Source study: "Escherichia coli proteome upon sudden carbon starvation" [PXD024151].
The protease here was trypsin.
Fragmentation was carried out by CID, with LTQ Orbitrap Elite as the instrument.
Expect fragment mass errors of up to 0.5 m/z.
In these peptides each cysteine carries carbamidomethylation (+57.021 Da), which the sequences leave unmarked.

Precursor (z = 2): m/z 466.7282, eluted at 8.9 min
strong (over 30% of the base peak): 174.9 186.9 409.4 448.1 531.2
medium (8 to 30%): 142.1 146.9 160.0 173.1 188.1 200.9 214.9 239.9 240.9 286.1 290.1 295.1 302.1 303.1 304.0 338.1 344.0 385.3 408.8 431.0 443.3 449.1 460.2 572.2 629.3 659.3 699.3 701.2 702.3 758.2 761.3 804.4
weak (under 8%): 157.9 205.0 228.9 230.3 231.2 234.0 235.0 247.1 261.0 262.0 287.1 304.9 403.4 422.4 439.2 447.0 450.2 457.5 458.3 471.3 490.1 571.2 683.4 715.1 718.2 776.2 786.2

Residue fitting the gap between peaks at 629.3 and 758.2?
It works out to 128.9, which fits glutamate (E) (residue mass 129.0).

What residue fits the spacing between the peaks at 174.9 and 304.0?
That is a gap of 129.1, so it matches glutamate (E) (residue mass 129.0).

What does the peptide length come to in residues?
It has 7 residues.

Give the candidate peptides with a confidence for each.
DVEERER
Estimated confidence: confident, 99%
Also possible: none in contention

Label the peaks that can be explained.
157.9 y1-17, 174.9 y1, 186.9 a2, 214.9 b2, 286.1 y2-18 or y4-18(2+), 295.1 y4(2+), 304.0 y2, 344.0 b3, 409.4 y6(2+), 460.2 y3, 571.2 y4-18, 572.2 y4-17, 629.3 b5, 701.2 y5-17, 702.3 y5-17+i, 718.2 y5, 758.2 b6

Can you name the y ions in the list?
y1, y2, y3, y4, y5 and y6.

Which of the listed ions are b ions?
b2, b3, b5 and b6.